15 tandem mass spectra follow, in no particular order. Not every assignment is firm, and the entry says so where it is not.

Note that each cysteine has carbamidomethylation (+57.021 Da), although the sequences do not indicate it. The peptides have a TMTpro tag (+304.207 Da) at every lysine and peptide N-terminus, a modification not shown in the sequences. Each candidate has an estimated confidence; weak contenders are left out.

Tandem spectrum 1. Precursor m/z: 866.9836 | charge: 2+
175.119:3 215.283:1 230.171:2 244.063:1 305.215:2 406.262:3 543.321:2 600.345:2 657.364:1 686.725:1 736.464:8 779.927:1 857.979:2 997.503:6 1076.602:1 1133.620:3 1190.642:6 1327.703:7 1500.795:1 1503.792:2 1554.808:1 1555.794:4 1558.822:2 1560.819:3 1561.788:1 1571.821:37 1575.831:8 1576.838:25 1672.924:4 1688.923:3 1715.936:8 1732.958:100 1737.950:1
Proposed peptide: THGGPQDKER
Confidence: near certain
Alternative assignments: none found
PTMs: only the fixed ones
Formula: C61[13C]14H123N19[15N]4O23
Protein: Superoxide dismutase [Cu-Zn] (SOD1, A0A9F2QB32)
Organism: Python bivittatus
Residues the ladder does not order: P5-D7, K8-E9
Matched peaks: 175.119 -> y1, 305.215 -> tag ion, 406.262 -> b1, 543.321 -> b2, 600.345 -> b3, 657.364 -> b4, 736.464 -> y3, 779.927 -> b9^2, 857.979 -> precursor-H2O^2, 997.503 -> b7, 1076.602 -> y6, 1133.620 -> y7, 1190.642 -> y8, 1327.703 -> y9, 1732.958 -> precursor

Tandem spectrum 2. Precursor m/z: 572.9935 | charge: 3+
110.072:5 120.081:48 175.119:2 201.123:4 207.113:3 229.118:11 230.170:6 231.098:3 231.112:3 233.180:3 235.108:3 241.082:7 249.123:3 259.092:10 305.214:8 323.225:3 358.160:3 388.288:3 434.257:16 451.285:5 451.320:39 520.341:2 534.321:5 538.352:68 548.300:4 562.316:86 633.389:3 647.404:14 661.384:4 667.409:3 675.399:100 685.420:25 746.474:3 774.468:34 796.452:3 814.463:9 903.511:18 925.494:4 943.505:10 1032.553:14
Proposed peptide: EQIVEEFSK
Confidence: very likely
Alternative assignments: ENILEEFSK [long shot]
More than one peptide fits the precursor and some of the fragments.
PTMs: only the fixed ones
Formula: C65[13C]14H127N13[15N]4O24
Protein: Heterogeneous nuclear ribonucleoprotein Q isoform X1 (SYNCRIP, A0A9F2NCB4)
Organism: Python bivittatus
Residues the ladder does not order: none
Matched peaks (best match): 120.081 -> immonium F, 201.123 -> int(VE-CO), 207.113 -> int(FS-CO), 229.118 -> int(VE), 231.098 -> int(EE-CO), 235.108 -> int(FS), 241.082 -> int(EE-H2O), 259.092 -> int(EE), 305.214 -> tag ion, 358.160 -> int(VEE), 434.257 -> b1, 451.320 -> y1, 520.341 -> y2-H2O, 534.321 -> a2, 538.352 -> y2, 562.316 -> b2, 647.404 -> a3, 667.409 -> y3-H2O, 675.399 -> b3, 685.420 -> y3, 746.474 -> a4, 774.468 -> b4, 796.452 -> y4-H2O, 814.463 -> y4, 903.511 -> b5, 925.494 -> y5-H2O, 943.505 -> y5, 1032.553 -> b6

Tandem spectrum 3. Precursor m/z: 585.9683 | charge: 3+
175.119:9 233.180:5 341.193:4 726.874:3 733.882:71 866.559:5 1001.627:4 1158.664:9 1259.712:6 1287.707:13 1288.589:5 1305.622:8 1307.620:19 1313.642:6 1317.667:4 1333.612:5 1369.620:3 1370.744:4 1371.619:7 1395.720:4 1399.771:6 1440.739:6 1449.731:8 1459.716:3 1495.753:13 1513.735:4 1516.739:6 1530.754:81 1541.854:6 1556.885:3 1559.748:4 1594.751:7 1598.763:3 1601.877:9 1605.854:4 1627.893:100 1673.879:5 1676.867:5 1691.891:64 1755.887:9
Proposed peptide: KEYEEM[Oxidation]M[Oxidation]R
Confidence: very likely
Alternative assignments: none found
PTMs: oxidation on M6 and oxidation on M7
Formula: C62[13C]14H124N14[15N]4O24S2
Protein: Nucleolar transcription factor 1 (UBTF, A0A9F5MXQ4)
Organism: Python bivittatus
Residues the ladder does not order: K1-E2, Y3-E4
Matched peaks: 175.119 -> y1, 866.559 -> b2, 1001.627 -> a3, 1158.664 -> b4, 1259.712 -> a5, 1287.707 -> b5, 1370.744 -> b6-CH4SO, 1755.887 -> precursor

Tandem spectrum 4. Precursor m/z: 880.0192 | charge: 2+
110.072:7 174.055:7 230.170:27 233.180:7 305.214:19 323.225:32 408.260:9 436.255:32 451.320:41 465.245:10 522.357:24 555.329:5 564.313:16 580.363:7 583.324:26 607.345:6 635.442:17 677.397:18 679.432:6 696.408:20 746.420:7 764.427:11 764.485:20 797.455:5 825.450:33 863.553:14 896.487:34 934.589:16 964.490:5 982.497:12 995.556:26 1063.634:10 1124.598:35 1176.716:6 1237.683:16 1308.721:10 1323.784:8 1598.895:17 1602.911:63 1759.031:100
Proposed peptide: MFLEAVELAK
Confidence: near certain
Alternative assignments: none found
PTMs: only the fixed ones
Formula: C69[13C]14H137N13[15N]4O21S
Protein: Alpha-aminoadipic semialdehyde dehydrogenase (ALDH7A1, A0A9F2KV25)
Organism: Python bivittatus
Residues the ladder does not order: none
Matched peaks: 305.214 -> tag ion, 408.260 -> a1, 436.255 -> b1, 451.320 -> y1, 522.357 -> y2, 555.329 -> a2, 583.324 -> b2, 635.442 -> y3, 696.408 -> b3, 764.485 -> y4, 797.455 -> a4, 825.450 -> b4, 863.553 -> y5, 896.487 -> b5, 934.589 -> y6, 995.556 -> b6, 1063.634 -> y7, 1124.598 -> b7, 1176.716 -> y8, 1237.683 -> b8, 1308.721 -> b9, 1323.784 -> y9, 1759.031 -> precursor

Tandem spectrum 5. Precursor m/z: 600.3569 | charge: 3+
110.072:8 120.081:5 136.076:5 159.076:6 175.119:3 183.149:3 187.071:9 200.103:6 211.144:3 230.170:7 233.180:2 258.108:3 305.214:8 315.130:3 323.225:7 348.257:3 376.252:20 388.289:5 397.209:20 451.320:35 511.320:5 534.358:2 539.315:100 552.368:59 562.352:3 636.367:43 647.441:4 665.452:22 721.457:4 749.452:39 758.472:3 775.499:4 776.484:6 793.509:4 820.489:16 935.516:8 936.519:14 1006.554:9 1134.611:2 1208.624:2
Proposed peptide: AYPLADAQLTK
Confidence: near certain
Alternative assignments: none found
PTMs: only the fixed ones
Formula: C70[13C]14H137N15[15N]4O23
Protein: NHP2-like protein 1 (SNU13, A0A9F2WIP2)
Organism: Python bivittatus
Residues the ladder does not order: none
Matched peaks: 136.076 -> immonium Y, 159.076 -> int(AD-CO), 183.149 -> int(PL-CO), 187.071 -> int(AD), 200.103 -> int(AQ), 211.144 -> int(PL), 258.108 -> int(ADA), 305.214 -> tag ion, 315.130 -> int(DAQ), 348.257 -> a1, 376.252 -> b1, 397.209 -> int(PLAD), 451.320 -> y1, 511.320 -> a2, 534.358 -> y2-H2O, 539.315 -> b2, 552.368 -> y2, 636.367 -> b3, 647.441 -> y3-H2O, 665.452 -> y3, 721.457 -> a4, 749.452 -> b4, 775.499 -> y4-H2O, 776.484 -> y4-NH3, 793.509 -> y4, 820.489 -> b5, 935.516 -> b6, 1006.554 -> b7, 1134.611 -> b8

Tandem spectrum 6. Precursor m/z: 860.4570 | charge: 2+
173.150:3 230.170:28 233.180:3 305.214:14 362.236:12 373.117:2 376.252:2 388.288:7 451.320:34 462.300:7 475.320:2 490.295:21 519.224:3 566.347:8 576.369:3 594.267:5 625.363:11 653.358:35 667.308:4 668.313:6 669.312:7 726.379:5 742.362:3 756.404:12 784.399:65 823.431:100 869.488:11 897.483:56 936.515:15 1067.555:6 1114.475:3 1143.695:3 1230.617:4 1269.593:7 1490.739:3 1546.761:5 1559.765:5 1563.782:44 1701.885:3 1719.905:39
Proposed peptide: GQYMLPCDK
Confidence: near certain
Alternative assignments: none found
PTMs: only the fixed ones
Formula: C63[13C]14H124N14[15N]4O21S2
Protein: Cathepsin D (CTSD, A0A9F2WB21)
Organism: Python bivittatus
Residues the ladder does not order: none
Matched peaks: 305.214 -> tag ion, 362.236 -> b1, 373.117 -> int(PCD), 451.320 -> y1, 462.300 -> a2, 490.295 -> b2, 566.347 -> y2, 625.363 -> a3, 653.358 -> b3, 726.379 -> y3, 756.404 -> a4, 784.399 -> b4, 823.431 -> y4, 869.488 -> a5, 897.483 -> b5, 936.515 -> y5, 1067.555 -> y6, 1230.617 -> y7, 1269.593 -> b8, 1719.905 -> precursor

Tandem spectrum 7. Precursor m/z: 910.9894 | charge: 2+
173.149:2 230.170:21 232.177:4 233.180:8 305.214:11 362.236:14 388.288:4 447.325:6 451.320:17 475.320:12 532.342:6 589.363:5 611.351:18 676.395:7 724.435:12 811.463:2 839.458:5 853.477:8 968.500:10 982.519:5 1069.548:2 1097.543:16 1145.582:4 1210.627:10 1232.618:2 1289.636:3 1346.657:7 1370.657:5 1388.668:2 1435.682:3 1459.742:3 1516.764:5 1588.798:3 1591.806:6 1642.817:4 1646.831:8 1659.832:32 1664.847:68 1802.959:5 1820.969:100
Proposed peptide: GLGGSYEELCK
Confidence: near certain
Alternative assignments: none found
PTMs: only the fixed ones
Formula: C67[13C]14H131N15[15N]4O25S
Protein: Long-chain-fatty-acid--CoA ligase (ACSL1, A0A9F2QTX3)
Organism: Python bivittatus
Residues the ladder does not order: none
Matched peaks: 305.214 -> tag ion, 362.236 -> b1, 447.325 -> a2, 451.320 -> y1, 475.320 -> b2, 532.342 -> b3, 589.363 -> b4, 611.351 -> y2, 676.395 -> b5, 724.435 -> y3, 811.463 -> a6, 839.458 -> b6, 853.477 -> y4, 968.500 -> b7, 982.519 -> y5, 1069.548 -> a8, 1097.543 -> b8, 1145.582 -> y6, 1210.627 -> b9, 1232.618 -> y7, 1289.636 -> y8, 1346.657 -> y9, 1370.657 -> b10, 1459.742 -> y10, 1820.969 -> precursor

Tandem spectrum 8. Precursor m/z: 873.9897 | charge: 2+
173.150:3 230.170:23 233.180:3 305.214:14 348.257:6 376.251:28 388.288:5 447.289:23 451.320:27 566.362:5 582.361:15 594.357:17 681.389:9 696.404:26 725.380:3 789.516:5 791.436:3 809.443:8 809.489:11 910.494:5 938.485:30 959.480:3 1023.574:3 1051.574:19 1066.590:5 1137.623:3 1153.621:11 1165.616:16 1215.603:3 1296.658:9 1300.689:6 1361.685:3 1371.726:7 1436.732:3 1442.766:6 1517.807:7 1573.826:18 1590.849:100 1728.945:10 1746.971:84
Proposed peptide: AAFSQEINMK
Confidence: near certain
Alternative assignments: none found
PTMs: only the fixed ones
Formula: C65[13C]14H129N15[15N]4O22S
Protein: Flotillin (FLOT2, A0A9F2WM40)
Organism: Python bivittatus
Residues the ladder does not order: none
Matched peaks: 305.214 -> tag ion, 348.257 -> a1, 376.251 -> b1, 447.289 -> b2, 451.320 -> y1, 566.362 -> a3, 582.361 -> y2, 594.357 -> b3, 681.389 -> b4, 696.404 -> y3, 791.436 -> b5-H2O, 809.443 -> b5, 809.489 -> y4, 910.494 -> a6, 938.485 -> b6, 1023.574 -> a7, 1051.574 -> b7, 1066.590 -> y6, 1137.623 -> a8, 1153.621 -> y7, 1165.616 -> b8, 1296.658 -> b9, 1300.689 -> y8, 1371.726 -> y9, 1746.971 -> precursor

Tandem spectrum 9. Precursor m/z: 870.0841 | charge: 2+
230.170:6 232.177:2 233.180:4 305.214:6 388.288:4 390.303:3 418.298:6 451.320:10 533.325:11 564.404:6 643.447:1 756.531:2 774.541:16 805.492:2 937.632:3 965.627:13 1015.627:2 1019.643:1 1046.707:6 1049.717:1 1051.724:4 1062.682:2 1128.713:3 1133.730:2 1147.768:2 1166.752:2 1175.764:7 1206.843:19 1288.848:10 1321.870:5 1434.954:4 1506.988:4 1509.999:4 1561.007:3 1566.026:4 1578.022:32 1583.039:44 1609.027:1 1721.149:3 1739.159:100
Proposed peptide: IDKPILK
Confidence: near certain
Alternative assignments: none found
PTMs: only the fixed ones
Formula: C63[13C]21H146N12[15N]6O19
Protein: Large ribosomal subunit protein uL2 (RPL8, A0A9F2KVE4)
Organism: Python bivittatus
Residues the ladder does not order: none
Matched peaks: 305.214 -> tag ion, 390.303 -> a1, 418.298 -> b1, 451.320 -> y1, 533.325 -> b2, 564.404 -> y2, 643.447 -> int(KPI), 756.531 -> y4-H2O, 774.541 -> y4, 937.632 -> a3, 965.627 -> b3, 1062.682 -> b4, 1147.768 -> a5, 1175.764 -> b5, 1206.843 -> y5, 1288.848 -> b6, 1321.870 -> y6, 1739.159 -> precursor

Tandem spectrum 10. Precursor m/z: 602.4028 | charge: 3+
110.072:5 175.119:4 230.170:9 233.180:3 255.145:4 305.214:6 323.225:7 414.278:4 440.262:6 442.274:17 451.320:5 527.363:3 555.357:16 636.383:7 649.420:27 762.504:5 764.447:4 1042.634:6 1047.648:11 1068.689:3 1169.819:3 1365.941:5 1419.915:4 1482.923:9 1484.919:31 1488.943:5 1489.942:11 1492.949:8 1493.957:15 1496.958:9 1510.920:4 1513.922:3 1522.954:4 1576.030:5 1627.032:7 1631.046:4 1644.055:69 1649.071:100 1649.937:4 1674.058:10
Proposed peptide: KKPVPAPR
Confidence: very likely
Alternative assignments: none found
PTMs: only the fixed ones
Formula: C65[13C]21H148N16[15N]6O18
Protein: NADH dehydrogenase [ubiquinone] 1 alpha subcomplex assembly factor 4 (NDUFAF4, A0A9F2WHM4)
Organism: Python bivittatus
Residues the ladder does not order: P3-V4, P5-P7
Matched peaks: 175.119 -> y1, 255.145 -> y2-NH3, 305.214 -> tag ion, 440.262 -> y4, 636.383 -> y6, 1068.689 -> y7, 1169.819 -> b2, 1365.941 -> b4

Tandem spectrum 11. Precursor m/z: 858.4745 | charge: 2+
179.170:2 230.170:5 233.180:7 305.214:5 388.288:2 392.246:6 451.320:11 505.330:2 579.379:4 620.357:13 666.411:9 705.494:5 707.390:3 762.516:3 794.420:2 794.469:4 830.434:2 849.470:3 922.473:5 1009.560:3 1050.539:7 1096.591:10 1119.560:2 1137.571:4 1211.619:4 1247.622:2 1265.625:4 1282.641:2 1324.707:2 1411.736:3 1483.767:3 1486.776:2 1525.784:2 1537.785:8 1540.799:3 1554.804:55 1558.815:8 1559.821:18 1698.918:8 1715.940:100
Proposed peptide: SDISSSQQQK
Confidence: toss-up
Alternative assignments: SIDSSSQQQK [long shot]; SDISSQSQQK [long shot]
Two adjacent residues could be the other way round.
Matched peaks (best match): 305.214 -> tag ion, 392.246 -> b1, 451.320 -> y1, 579.379 -> y2, 620.357 -> b3, 707.390 -> b4, 794.420 -> b5, 849.470 -> precursor-H2O^2, 1009.560 -> y6, 1096.591 -> y7, 1119.560 -> b8-H2O, 1137.571 -> b8, 1247.622 -> b9-H2O, 1265.625 -> b9, 1324.707 -> y9, 1715.940 -> precursor

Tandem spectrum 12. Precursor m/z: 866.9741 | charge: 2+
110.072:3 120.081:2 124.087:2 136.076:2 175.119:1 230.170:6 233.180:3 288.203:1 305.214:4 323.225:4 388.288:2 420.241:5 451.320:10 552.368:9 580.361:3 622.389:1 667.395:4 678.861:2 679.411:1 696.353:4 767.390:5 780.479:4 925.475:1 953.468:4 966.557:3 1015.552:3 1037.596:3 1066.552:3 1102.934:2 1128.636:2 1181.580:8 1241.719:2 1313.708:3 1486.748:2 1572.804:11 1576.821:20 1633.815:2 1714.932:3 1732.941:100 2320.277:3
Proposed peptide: DFEAWLDTK
Confidence: near certain
Alternative assignments: none found
PTMs: only the fixed ones
Formula: C68[13C]14H123N13[15N]4O23
Protein: Dystonin (DST, A0A9F5N2J8)
Organism: Python bivittatus
Residues the ladder does not order: F2-E3
Matched peaks: 120.081 -> immonium F, 305.214 -> tag ion, 420.241 -> b1, 451.320 -> y1, 552.368 -> y2, 667.395 -> y3, 696.353 -> b3, 767.390 -> b4, 780.479 -> y4, 925.475 -> a5, 953.468 -> b5, 966.557 -> y5, 1037.596 -> y6, 1066.552 -> b6, 1181.580 -> b7, 1313.708 -> y8, 1732.941 -> precursor

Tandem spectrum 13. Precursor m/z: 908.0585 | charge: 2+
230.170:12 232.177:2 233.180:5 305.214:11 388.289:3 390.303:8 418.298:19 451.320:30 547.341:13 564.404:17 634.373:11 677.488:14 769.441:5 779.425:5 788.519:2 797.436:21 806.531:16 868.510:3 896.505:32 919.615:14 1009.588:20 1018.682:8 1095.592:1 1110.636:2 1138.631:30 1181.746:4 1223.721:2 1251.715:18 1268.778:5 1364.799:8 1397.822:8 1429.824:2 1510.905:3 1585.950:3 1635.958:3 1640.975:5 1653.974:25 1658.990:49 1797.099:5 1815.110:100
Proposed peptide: IESYVIELLK
Confidence: near certain
Alternative assignments: none found
PTMs: only the fixed ones
Formula: C73[13C]14H145N13[15N]4O23
Protein: Titin (TTN, A0A9F5I8Y1)
Organism: Python bivittatus
Residues the ladder does not order: none
Matched peaks: 305.214 -> tag ion, 390.303 -> a1, 418.298 -> b1, 451.320 -> y1, 547.341 -> b2, 564.404 -> y2, 634.373 -> b3, 677.488 -> y3, 769.441 -> a4, 779.425 -> b4-H2O, 788.519 -> y4-H2O, 797.436 -> b4, 806.531 -> y4, 868.510 -> a5, 896.505 -> b5, 919.615 -> y5, 1009.588 -> b6, 1018.682 -> y6, 1110.636 -> a7, 1138.631 -> b7, 1181.746 -> y7, 1223.721 -> a8, 1251.715 -> b8, 1268.778 -> y8, 1364.799 -> b9, 1397.822 -> y9, 1815.110 -> precursor

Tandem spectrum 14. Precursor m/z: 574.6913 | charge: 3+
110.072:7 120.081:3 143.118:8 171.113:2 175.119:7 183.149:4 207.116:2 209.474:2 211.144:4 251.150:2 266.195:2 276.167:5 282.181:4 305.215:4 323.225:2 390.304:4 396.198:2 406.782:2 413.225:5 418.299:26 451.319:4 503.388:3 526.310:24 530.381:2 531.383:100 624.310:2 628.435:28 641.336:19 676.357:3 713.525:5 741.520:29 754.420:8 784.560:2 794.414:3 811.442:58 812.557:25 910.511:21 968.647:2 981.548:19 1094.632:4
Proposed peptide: LLPLAVGIDLHTR
Confidence: near certain
Alternative assignments: none found
PTMs: only the fixed ones
Formula: C73[13C]7H137N19[15N]2O20
Protein: Tubulin-specific chaperone D (TBCD, A0A9F2R0C5)
Organism: Python bivittatus
Residues the ladder does not order: none
Matched peaks: 110.072 -> immonium H, 143.118 -> int(AV-CO), 171.113 -> int(AV), 175.119 -> y1, 183.149 -> int(LP-CO), 207.116 -> y3^2, 211.144 -> int(LP), 251.150 -> int(LH), 276.167 -> y2, 282.181 -> int(PLA), 305.215 -> tag ion, 390.304 -> a1, 396.198 -> y3-NH3, 413.225 -> y3, 418.299 -> b1, 503.388 -> a2, 526.310 -> y4, 531.383 -> b2, 624.310 -> y5-NH3, 628.435 -> b3, 641.336 -> y5, 713.525 -> a4, 741.520 -> b4, 754.420 -> y6, 784.560 -> a5, 794.414 -> y7-NH3, 811.442 -> y7, 812.557 -> b5, 910.511 -> y8, 968.647 -> b7, 981.548 -> y9, 1094.632 -> y10

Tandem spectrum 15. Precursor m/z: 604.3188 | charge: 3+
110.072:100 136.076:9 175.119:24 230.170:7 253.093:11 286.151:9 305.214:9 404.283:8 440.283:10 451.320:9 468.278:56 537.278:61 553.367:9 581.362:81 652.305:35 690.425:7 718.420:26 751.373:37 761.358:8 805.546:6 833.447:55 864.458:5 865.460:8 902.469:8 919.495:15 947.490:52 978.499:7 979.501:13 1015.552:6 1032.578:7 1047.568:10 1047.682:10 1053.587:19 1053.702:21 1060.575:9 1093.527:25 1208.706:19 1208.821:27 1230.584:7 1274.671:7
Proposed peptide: YLHDNLVDYAQR
Confidence: near certain
Alternative assignments: none found
PTMs: only the fixed ones
Formula: C75[13C]7H124N20[15N]2O24
Protein: 5-phosphohydroxy-L-lysine phospho-lyase (LOC103068075, A0A9F3QSN5)
Organism: Python bivittatus
Residues the ladder does not order: Y9-Q11
Matched peaks: 110.072 -> immonium H, 136.076 -> immonium Y, 175.119 -> y1, 253.093 -> int(HD), 286.151 -> y2-NH3, 305.214 -> tag ion, 440.283 -> a1, 468.278 -> b1, 537.278 -> y4, 553.367 -> a2, 581.362 -> b2, 652.305 -> y5, 690.425 -> a3, 718.420 -> b3, 751.373 -> y6, 833.447 -> b4, 864.458 -> y7, 919.495 -> a5, 947.490 -> b5, 978.499 -> y8, 1032.578 -> a6, 1060.575 -> b6, 1093.527 -> y9, 1230.584 -> y10, 1274.671 -> b8

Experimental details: The sample is from Python bivittatus. enzyme=trypsin. Spectra were acquired on Q Exactive HF-X. Fragment peaks have been charge-reduced to 1+ wherever their charge could be determined.